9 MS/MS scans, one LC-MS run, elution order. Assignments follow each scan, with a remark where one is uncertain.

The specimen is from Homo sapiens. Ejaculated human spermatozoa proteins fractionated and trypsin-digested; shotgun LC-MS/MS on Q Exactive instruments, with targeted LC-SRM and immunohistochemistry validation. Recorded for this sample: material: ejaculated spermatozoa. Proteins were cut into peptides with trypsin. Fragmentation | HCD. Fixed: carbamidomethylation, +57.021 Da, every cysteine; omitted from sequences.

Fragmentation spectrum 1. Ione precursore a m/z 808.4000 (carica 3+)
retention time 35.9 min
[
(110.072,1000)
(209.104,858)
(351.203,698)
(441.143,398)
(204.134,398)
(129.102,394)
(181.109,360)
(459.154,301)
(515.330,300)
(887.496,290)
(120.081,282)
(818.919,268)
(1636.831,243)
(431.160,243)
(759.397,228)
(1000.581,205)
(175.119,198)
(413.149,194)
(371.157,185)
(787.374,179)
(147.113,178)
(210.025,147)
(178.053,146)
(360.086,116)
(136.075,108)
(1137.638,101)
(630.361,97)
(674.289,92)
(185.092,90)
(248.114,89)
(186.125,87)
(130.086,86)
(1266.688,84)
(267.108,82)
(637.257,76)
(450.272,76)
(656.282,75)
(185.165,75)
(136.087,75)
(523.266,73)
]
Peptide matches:
1. HASSGSFLPSAN(+0.98)EHLKEDLNLR 0.99
Formula: C104H163N31O36
Intensity explained: 58%
Observed mass: 2422.178 Da
Peaks accounted for:
[
(110.072,1000) <imm(H)>
(209.104,858) <b2>
(351.203,698) <none>
(441.143,398) <none>
(204.134,398) <none>
(129.102,394) <none>
(181.109,360) <a2>
(459.154,301) <none>
(515.330,300) <y4>
(887.496,290) <y7>
(120.081,282) <imm(F)>
(818.919,268) <y14 2+>
(1636.831,243) <y14>
(431.160,243) <none>
(759.397,228) <y6>
(1000.581,205) <y8>
(175.119,198) <y1>
(413.149,194) <none>
(371.157,185) <int(PSAN(+0.98))>
(787.374,179) <b8>
(147.113,178) <none>
(210.025,147) <none>
(178.053,146) <none>
(360.086,116) <none>
(136.075,108) <none>
(1137.638,101) <y9>
(630.361,97) <y5>
(674.289,92) <b7>
(185.092,90) <int(PS)>
(248.114,89) <none>
(186.125,87) <none>
(130.086,86) <none>
(1266.688,84) <y10>
(267.108,82) <int(EH)>
(637.257,76) <int(PSAN(+0.98)EH)>
(450.272,76) <none>
(656.282,75) <b7-H2O>
(185.165,75) <none>
(136.087,75) <none>
(523.266,73) <none>
]

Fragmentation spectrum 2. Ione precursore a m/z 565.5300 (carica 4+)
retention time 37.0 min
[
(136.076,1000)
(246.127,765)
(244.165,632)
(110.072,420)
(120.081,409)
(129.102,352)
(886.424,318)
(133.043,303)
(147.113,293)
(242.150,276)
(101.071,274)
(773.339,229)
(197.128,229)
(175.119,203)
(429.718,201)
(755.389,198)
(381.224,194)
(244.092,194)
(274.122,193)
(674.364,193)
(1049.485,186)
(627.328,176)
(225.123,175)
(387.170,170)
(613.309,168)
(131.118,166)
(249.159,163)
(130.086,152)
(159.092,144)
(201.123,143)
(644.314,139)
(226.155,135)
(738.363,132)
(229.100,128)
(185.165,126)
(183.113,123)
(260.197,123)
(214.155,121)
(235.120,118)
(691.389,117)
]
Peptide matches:
1. CLFTHNIYLQDVQM(+15.99)VHPK 0.99
Formula: C101H155N27O28S2
Intensity explained: 75%
Observed mass: 2258.091 Da
Peaks accounted for:
[
(136.076,1000) <imm(Y)>
(246.127,765) <a2>
(244.165,632) <y2>
(110.072,420) <imm(H)>
(120.081,409) <imm(F)>
(129.102,352) <y1-H2O>
(886.424,318) <b7>
(133.043,303) <a1>
(147.113,293) <y1>
(242.150,276) <int(LQ)>
(101.071,274) <imm(Q)>
(773.339,229) <b6>
(197.128,229) <none>
(175.119,203) <none>
(429.718,201) <none>
(755.389,198) <y6>
(381.224,194) <y3>
(244.092,194) <int(QD)>
(274.122,193) <b2>
(674.364,193) <none>
(1049.485,186) <b8>
(627.328,176) <y5>
(225.123,175) <none>
(387.170,170) <b6 2+>
(613.309,168) <none>
(131.118,166) <none>
(249.159,163) <none>
(130.086,152) <y1-NH3>
(159.092,144) <none>
(201.123,143) <none>
(644.314,139) <none>
(226.155,135) <y2-H2O>
(738.363,132) <y6-NH3>
(229.100,128) <none>
(185.165,126) <none>
(183.113,123) <none>
(260.197,123) <none>
(214.155,121) <int(LQ-CO)>
(235.120,118) <int(HP)>
(691.389,117) <y6-CH4SO>
]

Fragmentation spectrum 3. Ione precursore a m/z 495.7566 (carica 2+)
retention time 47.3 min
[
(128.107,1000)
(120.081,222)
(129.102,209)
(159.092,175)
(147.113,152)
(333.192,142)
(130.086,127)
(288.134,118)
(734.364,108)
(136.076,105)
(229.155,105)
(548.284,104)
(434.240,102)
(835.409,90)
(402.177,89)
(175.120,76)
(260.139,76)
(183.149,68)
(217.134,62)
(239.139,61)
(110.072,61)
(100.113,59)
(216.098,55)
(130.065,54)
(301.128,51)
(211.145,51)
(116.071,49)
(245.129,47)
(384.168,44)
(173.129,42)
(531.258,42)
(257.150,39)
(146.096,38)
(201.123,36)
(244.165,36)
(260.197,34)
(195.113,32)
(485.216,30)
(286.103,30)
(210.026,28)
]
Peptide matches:
1. (+42.01)-ITWNTWK 0.99
Formula: C48H67N11O12
Intensity explained: 71%
Observed mass: 989.499 Da
Peaks accounted for:
[
(128.107,1000) <a1>
(120.081,222) <none>
(129.102,209) <y1-H2O>
(159.092,175) <imm(W)>
(147.113,152) <y1>
(333.192,142) <y2>
(130.086,127) <y1-NH3>
(288.134,118) <int(TW)>
(734.364,108) <y5>
(136.076,105) <none>
(229.155,105) <a2>
(548.284,104) <y4>
(434.240,102) <y3>
(835.409,90) <y6>
(402.177,89) <int(TWN)>
(175.120,76) <none>
(260.139,76) <int(TW-CO)>
(183.149,68) <none>
(217.134,62) <none>
(239.139,61) <b2-H2O>
(110.072,61) <none>
(100.113,59) <none>
(216.098,55) <int(NT)>
(130.065,54) <none>
(301.128,51) <int(WN)>
(211.145,51) <none>
(116.071,49) <none>
(245.129,47) <none>
(384.168,44) <int(TWN-H2O)>
(173.129,42) <none>
(531.258,42) <y4-NH3>
(257.150,39) <b2>
(146.096,38) <none>
(201.123,36) <none>
(244.165,36) <none>
(260.197,34) <none>
(195.113,32) <none>
(485.216,30) <none>
(286.103,30) <none>
(210.026,28) <none>
]

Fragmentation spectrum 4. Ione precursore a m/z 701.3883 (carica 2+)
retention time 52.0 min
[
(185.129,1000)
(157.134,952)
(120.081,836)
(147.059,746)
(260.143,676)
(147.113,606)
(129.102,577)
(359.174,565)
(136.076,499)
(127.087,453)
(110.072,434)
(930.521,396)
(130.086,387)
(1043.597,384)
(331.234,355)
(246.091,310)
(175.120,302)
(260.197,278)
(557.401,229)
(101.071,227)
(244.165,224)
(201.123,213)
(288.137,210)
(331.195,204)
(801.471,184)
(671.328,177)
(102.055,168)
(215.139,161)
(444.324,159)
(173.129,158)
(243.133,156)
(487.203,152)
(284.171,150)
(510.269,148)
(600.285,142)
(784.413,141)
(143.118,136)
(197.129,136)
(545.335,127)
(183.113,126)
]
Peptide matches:
1. (+43.01)-LAMLEEDLLALK 0.99
Formula: C62H108N14O20S
Intensity explained: 33%
Observed mass: 1400.762 Da
Peaks accounted for:
[
(185.129,1000) <none>
(157.134,952) <none>
(120.081,836) <none>
(147.059,746) <none>
(260.143,676) <none>
(147.113,606) <y1>
(129.102,577) <a1>
(359.174,565) <b3>
(136.076,499) <none>
(127.087,453) <none>
(110.072,434) <none>
(930.521,396) <y8>
(130.086,387) <y1-NH3>
(1043.597,384) <y9>
(331.234,355) <y3>
(246.091,310) <none>
(175.120,302) <none>
(260.197,278) <y2>
(557.401,229) <y5>
(101.071,227) <none>
(244.165,224) <none>
(201.123,213) <none>
(288.137,210) <none>
(331.195,204) <none>
(801.471,184) <y7>
(671.328,177) <none>
(102.055,168) <imm(E)>
(215.139,161) <none>
(444.324,159) <y4>
(173.129,158) <none>
(243.133,156) <none>
(487.203,152) <int(LEED)>
(284.171,150) <none>
(510.269,148) <none>
(600.285,142) <none>
(784.413,141) <none>
(143.118,136) <none>
(197.129,136) <none>
(545.335,127) <none>
(183.113,126) <none>
]

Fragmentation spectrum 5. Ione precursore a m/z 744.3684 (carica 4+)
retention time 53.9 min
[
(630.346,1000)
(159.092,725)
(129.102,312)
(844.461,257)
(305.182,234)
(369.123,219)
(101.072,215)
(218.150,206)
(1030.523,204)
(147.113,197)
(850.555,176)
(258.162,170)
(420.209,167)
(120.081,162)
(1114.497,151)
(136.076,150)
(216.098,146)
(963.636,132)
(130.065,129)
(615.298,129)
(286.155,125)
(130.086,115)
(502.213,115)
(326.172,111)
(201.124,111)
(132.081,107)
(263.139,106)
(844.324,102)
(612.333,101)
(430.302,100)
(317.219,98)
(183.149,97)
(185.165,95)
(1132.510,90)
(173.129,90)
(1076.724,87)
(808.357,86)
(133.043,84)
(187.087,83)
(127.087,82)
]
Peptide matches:
1. QPCPSQYSAIKEEDLVVWVDPLDGTK 0.60
Observed mass: 2973.444 Da
Peaks accounted for:
[
(630.346,1000) <y6>
(159.092,725) <imm(W)>
(129.102,312) <y1-H2O>
(844.461,257) <none>
(305.182,234) <y3>
(369.123,219) <b3-NH3>
(101.072,215) <a1>
(218.150,206) <none>
(1030.523,204) <y9>
(147.113,197) <y1>
(850.555,176) <none>
(258.162,170) <int(VW-CO)>
(420.209,167) <y4>
(120.081,162) <none>
(1114.497,151) <b10-H2O>
(136.076,150) <imm(Y)>
(216.098,146) <int(SQ)>
(963.636,132) <none>
(130.065,129) <none>
(615.298,129) <none>
(286.155,125) <int(VW)>
(130.086,115) <y1-NH3>
(502.213,115) <int(KEED)>
(326.172,111) <int(DPL)>
(201.124,111) <none>
(132.081,107) <none>
(263.139,106) <none>
(844.324,102) <b7-NH3>
(612.333,101) <y6-H2O>
(430.302,100) <none>
(317.219,98) <none>
(183.149,97) <none>
(185.165,95) <none>
(1132.510,90) <b10>
(173.129,90) <none>
(1076.724,87) <none>
(808.357,86) <b14-H2O 2+>
(133.043,84) <imm(C(cam))>
(187.087,83) <none>
(127.087,82) <none>
]

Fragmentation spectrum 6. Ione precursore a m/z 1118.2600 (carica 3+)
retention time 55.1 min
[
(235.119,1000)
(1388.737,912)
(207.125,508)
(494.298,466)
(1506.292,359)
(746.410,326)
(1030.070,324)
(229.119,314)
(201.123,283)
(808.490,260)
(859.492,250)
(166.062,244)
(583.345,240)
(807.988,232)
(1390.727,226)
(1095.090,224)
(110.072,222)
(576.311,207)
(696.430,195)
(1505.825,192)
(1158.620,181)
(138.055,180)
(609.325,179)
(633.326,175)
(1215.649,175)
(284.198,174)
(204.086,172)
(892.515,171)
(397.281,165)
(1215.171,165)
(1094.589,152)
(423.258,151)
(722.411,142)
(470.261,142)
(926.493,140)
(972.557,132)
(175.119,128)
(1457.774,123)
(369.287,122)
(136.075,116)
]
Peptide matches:
1. DIIPHPSYLQEGSQGDIALLQLSRPITFSR at M+1 0.90
Formula: C150H239N41O46
Intensity explained: 37%
Observed mass: 3351.758 Da (M+1 peak)
Peaks accounted for:
[
(235.119,1000) <none>
(1388.737,912) <y25 2+>
(207.125,508) <none>
(494.298,466) <none>
(1506.292,359) <none>
(746.410,326) <none>
(1030.070,324) <y19 2+>
(229.119,314) <b2>
(201.123,283) <a2>
(808.490,260) <y14 2+ iso1>
(859.492,250) <none>
(166.062,244) <none>
(583.345,240) <none>
(807.988,232) <y14 2+>
(1390.727,226) <none>
(1095.090,224) <y20 2+ iso1>
(110.072,222) <imm(H)>
(576.311,207) <b5>
(696.430,195) <none>
(1505.825,192) <none>
(1158.620,181) <y21 2+>
(138.055,180) <none>
(609.325,179) <none>
(633.326,175) <none>
(1215.649,175) <none>
(284.198,174) <none>
(204.086,172) <none>
(892.515,171) <none>
(397.281,165) <none>
(1215.171,165) <y22 2+>
(1094.589,152) <y20 2+>
(423.258,151) <none>
(722.411,142) <none>
(470.261,142) <none>
(926.493,140) <none>
(972.557,132) <none>
(175.119,128) <y1>
(1457.774,123) <none>
(369.287,122) <none>
(136.075,116) <imm(Y)>
]

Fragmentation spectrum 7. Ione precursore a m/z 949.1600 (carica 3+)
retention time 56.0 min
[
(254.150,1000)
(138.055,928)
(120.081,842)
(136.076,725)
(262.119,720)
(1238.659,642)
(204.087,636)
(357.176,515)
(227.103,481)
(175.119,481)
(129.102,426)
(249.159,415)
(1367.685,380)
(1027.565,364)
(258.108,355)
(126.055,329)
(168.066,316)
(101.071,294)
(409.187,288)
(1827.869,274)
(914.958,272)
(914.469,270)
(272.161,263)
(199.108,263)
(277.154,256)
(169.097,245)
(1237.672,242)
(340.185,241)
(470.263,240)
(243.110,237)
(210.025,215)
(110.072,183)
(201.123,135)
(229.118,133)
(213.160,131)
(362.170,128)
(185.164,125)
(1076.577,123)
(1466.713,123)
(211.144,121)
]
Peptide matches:
1. GTLYIVEQIPTYVEYSEQTDVLRK at M+1 0.60
Observed mass: 2844.458 Da (M+1 peak)
Peaks accounted for:
[
(254.150,1000) <b3-H2O>
(138.055,928) <none>
(120.081,842) <none>
(136.076,725) <imm(Y)>
(262.119,720) <none>
(1238.659,642) <y10>
(204.087,636) <none>
(357.176,515) <int(VEQ)>
(227.103,481) <none>
(175.119,481) <none>
(129.102,426) <y1-H2O>
(249.159,415) <none>
(1367.685,380) <y11>
(1027.565,364) <none>
(258.108,355) <none>
(126.055,329) <none>
(168.066,316) <none>
(101.071,294) <imm(Q)>
(409.187,288) <none>
(1827.869,274) <none>
(914.958,272) <none>
(914.469,270) <y15 2+>
(272.161,263) <b3>
(199.108,263) <none>
(277.154,256) <none>
(169.097,245) <none>
(1237.672,242) <none>
(340.185,241) <none>
(470.263,240) <int(IVEQ)>
(243.110,237) <none>
(210.025,215) <none>
(110.072,183) <none>
(201.123,135) <none>
(229.118,133) <none>
(213.160,131) <none>
(362.170,128) <int(PTY)>
(185.164,125) <none>
(1076.577,123) <none>
(1466.713,123) <none>
(211.144,121) <none>
]

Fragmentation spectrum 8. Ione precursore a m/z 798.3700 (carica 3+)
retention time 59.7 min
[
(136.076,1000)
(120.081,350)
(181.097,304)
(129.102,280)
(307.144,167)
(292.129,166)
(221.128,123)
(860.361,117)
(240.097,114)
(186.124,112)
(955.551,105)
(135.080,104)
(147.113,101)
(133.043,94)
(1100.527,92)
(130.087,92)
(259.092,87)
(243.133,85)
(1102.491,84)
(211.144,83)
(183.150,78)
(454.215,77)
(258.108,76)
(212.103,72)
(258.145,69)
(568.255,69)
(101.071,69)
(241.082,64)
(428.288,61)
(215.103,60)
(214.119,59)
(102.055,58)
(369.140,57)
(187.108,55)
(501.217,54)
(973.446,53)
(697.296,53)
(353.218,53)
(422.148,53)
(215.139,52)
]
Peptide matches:
1. YQQELEEEIKELYENFCK at M+1 0.75
2. YQQ(+0.98)ELEEEIKELYENFCK 0.10
Observed mass: 2392.088 Da (M+1 peak)
Peaks accounted for for the leading candidate:
[
(136.076,1000) <imm(Y)>
(120.081,350) <imm(F)>
(181.097,304) <none>
(129.102,280) <y1-H2O>
(307.144,167) <y2>
(292.129,166) <b2>
(221.128,123) <none>
(860.361,117) <y6>
(240.097,114) <int(QE-H2O)>
(186.124,112) <none>
(955.551,105) <none>
(135.080,104) <none>
(147.113,101) <y1>
(133.043,94) <imm(C(cam))>
(1100.527,92) <none>
(130.087,92) <y1-NH3>
(259.092,87) <int(EE)>
(243.133,85) <int(EL)>
(1102.491,84) <y8>
(211.144,83) <none>
(183.150,78) <none>
(454.215,77) <y3>
(258.108,76) <int(QE)>
(212.103,72) <none>
(258.145,69) <int(KE)>
(568.255,69) <y4>
(101.071,69) <imm(Q)>
(241.082,64) <int(EE-H2O)>
(428.288,61) <none>
(215.103,60) <none>
(214.119,59) <none>
(102.055,58) <imm(E)>
(369.140,57) <none>
(187.108,55) <none>
(501.217,54) <int(ELEE)>
(973.446,53) <y7>
(697.296,53) <y5>
(353.218,53) <none>
(422.148,53) <int(NFC)>
(215.139,52) <int(EL-CO)>
]

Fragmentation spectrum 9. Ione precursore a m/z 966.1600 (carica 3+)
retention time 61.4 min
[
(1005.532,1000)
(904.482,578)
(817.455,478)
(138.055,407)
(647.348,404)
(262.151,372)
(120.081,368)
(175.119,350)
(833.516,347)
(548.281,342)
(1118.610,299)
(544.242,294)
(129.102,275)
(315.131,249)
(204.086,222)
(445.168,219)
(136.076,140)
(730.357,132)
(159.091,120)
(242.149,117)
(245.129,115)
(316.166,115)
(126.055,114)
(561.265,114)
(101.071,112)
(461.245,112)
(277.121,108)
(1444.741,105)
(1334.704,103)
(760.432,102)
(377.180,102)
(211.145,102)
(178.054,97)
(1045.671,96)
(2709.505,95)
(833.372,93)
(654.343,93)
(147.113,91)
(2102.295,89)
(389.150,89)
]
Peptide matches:
1. QGEFVVAMGSPFALQNTITSGIVSSAQR at M+1 0.80
2. QGEFVVAMGSPFALQN(+0.98)TITSGIVSSAQR 0.10
Observed mass: 2895.458 Da (M+1 peak)
Peaks accounted for for the leading candidate:
[
(1005.532,1000) <y10>
(904.482,578) <y9>
(817.455,478) <y8>
(138.055,407) <none>
(647.348,404) <y6>
(262.151,372) <none>
(120.081,368) <imm(F)>
(175.119,350) <y1>
(833.516,347) <none>
(548.281,342) <y5>
(1118.610,299) <y11>
(544.242,294) <b5-NH3>
(129.102,275) <none>
(315.131,249) <b3>
(204.086,222) <none>
(445.168,219) <b4-NH3>
(136.076,140) <none>
(730.357,132) <none>
(159.091,120) <none>
(242.149,117) <int(LQ)>
(245.129,115) <int(PF)>
(316.166,115) <int(PFA)>
(126.055,114) <none>
(561.265,114) <b5>
(101.071,112) <a1>
(461.245,112) <y4>
(277.121,108) <int(EF)>
(1444.741,105) <y14-NH3>
(1334.704,103) <none>
(760.432,102) <y7>
(377.180,102) <none>
(211.145,102) <none>
(178.054,97) <none>
(1045.671,96) <none>
(2709.505,95) <none>
(833.372,93) <none>
(654.343,93) <none>
(147.113,91) <none>
(2102.295,89) <none>
(389.150,89) <none>
]